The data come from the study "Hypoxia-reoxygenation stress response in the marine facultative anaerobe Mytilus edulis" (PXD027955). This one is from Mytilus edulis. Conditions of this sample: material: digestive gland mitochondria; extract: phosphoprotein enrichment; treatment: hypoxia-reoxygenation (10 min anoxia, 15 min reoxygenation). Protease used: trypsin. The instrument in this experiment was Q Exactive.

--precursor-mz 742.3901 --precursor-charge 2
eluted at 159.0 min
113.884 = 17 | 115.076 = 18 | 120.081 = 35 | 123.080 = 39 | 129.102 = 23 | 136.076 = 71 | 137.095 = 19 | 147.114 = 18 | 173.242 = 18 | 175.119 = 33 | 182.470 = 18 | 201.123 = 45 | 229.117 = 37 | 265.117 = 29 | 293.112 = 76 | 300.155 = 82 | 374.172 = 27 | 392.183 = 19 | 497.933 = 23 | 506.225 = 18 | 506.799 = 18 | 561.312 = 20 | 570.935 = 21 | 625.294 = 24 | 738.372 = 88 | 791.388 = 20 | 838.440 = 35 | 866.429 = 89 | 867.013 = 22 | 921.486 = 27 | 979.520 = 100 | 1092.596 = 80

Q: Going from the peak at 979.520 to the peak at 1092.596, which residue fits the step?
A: With a residue mass of 113.084, leucine or isoleucine (L/I) matches the gap of 113.076.

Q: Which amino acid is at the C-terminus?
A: It is arginine (R).

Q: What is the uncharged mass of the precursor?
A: Take the m/z, subtract 1.00728, multiply what remains by 2, and you get 1482.766 Da.

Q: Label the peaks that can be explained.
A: y1 = 175.119; y5 = 625.294; y6 = 738.372; y7 = 866.429; y8 = 979.520; y9 = 1092.596; b2 = 293.112; b3 = 392.183; b3-H2O = 374.172; a2 = 265.117; imm(Y) = 136.076

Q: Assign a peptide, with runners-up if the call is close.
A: EYVLLQLEASYR, probability 0.99

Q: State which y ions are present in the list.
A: y1, y5, y6, y7, y8 and y9.

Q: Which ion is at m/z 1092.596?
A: m/z 1092.596 is assigned as y9, that is, the last 9 residues (LLQLEASYR), charge 1+.